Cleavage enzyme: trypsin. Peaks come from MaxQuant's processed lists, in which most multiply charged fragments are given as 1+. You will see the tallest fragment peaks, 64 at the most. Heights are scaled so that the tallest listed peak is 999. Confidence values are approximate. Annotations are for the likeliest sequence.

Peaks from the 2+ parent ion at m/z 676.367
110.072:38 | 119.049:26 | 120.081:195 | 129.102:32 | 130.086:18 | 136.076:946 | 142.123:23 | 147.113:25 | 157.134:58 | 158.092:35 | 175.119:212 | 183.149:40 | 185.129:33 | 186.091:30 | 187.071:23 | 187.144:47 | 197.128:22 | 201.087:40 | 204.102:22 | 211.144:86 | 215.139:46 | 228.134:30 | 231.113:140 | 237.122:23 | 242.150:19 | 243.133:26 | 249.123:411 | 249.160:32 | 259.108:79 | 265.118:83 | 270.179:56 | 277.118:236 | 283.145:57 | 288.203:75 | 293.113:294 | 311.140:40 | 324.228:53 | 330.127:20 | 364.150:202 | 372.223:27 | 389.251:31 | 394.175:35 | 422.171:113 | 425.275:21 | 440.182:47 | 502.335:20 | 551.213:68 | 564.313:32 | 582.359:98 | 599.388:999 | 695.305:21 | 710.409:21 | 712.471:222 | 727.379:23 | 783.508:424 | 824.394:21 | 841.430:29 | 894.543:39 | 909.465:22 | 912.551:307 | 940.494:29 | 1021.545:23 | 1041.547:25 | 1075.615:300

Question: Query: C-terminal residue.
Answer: That is arginine (R).

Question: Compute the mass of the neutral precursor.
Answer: Take the m/z, subtract 1.00728, multiply what remains by 2, and you get 1350.719 Da.

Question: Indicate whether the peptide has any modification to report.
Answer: Negative.

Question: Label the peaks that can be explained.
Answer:
120.081  imm(F)
136.076  imm(Y)
157.134  AI-CO internal
158.092  y1-NH3
175.119  y1
183.149  IP-CO internal
185.129  AI internal
187.144  LT-CO internal
197.128  LT-H2O internal
201.087  EA internal
211.144  IP internal
215.139  LT internal
249.123  a2
259.108  b2-H2O
265.118  YE-CO internal
277.118  b2
283.145  FY-CO internal
293.113  YE internal
311.140  FY internal
324.228  IPL internal
364.150  YEA internal
372.223  y3-NH3
389.251  y3
422.171  b3-H2O
425.275  PLLT internal
440.182  b3
502.335  y4
551.213  b4-H2O
582.359  y5-NH3
599.388  y5
712.471  y6
783.508  y7
894.543  y8-H2O
912.551  y8
1075.615  y9

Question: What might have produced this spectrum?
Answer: EFYEAIPLLTR [98%]

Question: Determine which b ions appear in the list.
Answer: b2 and b3.

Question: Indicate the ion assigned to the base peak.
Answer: m/z 599.388 is due to y5, that is, the last 5 residues (PLLTR), charge 1+.